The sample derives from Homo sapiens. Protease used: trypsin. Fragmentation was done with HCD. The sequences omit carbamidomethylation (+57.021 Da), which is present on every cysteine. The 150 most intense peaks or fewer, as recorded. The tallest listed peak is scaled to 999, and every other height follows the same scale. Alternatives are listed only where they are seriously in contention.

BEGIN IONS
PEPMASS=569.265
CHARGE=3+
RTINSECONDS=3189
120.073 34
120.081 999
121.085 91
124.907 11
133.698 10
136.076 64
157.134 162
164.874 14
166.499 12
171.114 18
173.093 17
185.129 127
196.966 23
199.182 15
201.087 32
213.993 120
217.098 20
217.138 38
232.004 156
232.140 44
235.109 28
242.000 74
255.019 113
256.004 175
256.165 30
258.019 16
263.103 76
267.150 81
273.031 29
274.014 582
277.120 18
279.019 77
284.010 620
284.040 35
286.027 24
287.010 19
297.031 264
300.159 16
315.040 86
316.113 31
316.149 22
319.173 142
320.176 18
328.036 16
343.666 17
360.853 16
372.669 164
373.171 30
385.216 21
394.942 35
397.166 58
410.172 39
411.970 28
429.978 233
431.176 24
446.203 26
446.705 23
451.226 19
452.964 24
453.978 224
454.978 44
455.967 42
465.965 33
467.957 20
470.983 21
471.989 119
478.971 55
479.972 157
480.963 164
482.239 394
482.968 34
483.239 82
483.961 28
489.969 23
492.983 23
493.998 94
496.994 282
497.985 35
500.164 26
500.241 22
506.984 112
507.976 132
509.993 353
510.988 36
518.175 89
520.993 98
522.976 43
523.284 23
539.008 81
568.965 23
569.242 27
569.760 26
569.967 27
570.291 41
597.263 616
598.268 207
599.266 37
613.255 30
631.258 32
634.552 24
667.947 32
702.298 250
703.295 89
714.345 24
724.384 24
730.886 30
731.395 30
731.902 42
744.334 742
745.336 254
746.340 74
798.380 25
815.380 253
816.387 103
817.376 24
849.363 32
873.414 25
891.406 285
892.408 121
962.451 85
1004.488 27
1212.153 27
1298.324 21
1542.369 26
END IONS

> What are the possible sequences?
ALAEDSDIFFDYSGR (99%)

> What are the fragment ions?
120.08 Imm-F; 121.09 Imm-F isotope; 136.08 Imm-Y; 157.13 a(2); 173.09 internal-AE-CO; 185.13 b(2); 201.09 internal-AE; 232.14 y(2); 235.11 internal-FD-CO; 256.17 b(3); 263.10 internal-FD; 316.11 internal-AED; 319.17 y(3); 320.18 y(3) isotope; 372.67 y(6)++; 373.17 y(6)++ isotope; 385.22 b(4); 410.17 internal-FFD; 431.18 internal-DSDI; 446.20 y(7)++; 446.71 y(7)++ isotope; 482.24 y(4); 483.24 y(4) isotope; 500.24 b(5); 597.26 y(5); 598.27 y(5) isotope; 599.27 y(5) 2nd isotope; 702.30 b(7); 703.30 b(7) isotope; 744.33 y(6); 745.34 y(6) isotope; 746.34 y(6) 2nd isotope; 815.38 b(8); 816.39 b(8) isotope; 891.41 y(7); 892.41 y(7) isotope; 962.45 b(9); 1004.49 y(8)

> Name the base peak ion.
For m/z 120.081, the assignment is Imm-F: the immonium ion of phenylalanine.

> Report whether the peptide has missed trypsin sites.
No site was missed.